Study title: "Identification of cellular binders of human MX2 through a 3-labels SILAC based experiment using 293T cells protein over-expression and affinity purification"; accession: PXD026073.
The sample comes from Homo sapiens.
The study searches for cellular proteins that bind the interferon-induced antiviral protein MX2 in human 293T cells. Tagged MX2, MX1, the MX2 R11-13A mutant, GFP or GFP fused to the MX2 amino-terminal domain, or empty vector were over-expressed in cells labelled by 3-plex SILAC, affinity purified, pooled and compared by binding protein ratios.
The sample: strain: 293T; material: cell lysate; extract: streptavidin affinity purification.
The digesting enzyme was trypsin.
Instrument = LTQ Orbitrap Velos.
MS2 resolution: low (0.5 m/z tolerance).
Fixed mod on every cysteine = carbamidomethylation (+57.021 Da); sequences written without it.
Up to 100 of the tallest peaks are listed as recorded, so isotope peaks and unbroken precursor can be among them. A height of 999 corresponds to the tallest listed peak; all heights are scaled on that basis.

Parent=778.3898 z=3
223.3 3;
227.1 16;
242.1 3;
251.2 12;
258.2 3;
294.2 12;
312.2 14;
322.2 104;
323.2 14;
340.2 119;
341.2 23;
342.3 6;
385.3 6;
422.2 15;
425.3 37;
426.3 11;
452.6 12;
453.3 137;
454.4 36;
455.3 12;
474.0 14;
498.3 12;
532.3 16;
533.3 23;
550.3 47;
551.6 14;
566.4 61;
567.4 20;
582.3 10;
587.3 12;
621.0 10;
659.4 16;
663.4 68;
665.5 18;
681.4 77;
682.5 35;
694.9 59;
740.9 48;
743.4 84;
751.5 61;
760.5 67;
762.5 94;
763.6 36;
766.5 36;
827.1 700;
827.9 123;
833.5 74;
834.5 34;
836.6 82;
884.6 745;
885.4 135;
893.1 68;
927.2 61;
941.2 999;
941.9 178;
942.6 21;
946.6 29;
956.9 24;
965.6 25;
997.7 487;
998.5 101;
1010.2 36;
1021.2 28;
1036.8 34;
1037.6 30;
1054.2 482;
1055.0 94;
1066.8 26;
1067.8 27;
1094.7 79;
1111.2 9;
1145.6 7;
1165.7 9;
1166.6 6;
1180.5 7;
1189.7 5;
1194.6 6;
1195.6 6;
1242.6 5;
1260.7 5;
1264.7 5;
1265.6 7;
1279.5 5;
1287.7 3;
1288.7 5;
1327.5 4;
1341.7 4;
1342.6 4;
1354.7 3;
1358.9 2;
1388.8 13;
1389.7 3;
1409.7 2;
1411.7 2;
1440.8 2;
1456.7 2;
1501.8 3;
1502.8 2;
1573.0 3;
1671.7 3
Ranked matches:
1. [Delta:H(2)C(2)]-ISLLLDPGSFVESDM[Oxidation]FVEHR (very low, 35%)
Neutral mass: 2332.148 Da
Marked peaks:
* 322.2 = b3-H2O
* 340.2 = b3
* 425.3 = a4
* 453.3 = b4
* 454.4 = b4 isotope
* 566.4 = b5
* 567.4 = b5 isotope
* 663.4 = b6-H2O
* 681.4 = b6
* 682.5 = b6 isotope
* 740.9 = y12-H2O++
* 760.5 = b7-H2O
* 827.1 = y14++
* 884.6 = y15++
* 941.2 = y16++
* 997.7 = y17++
* 1054.2 = y18++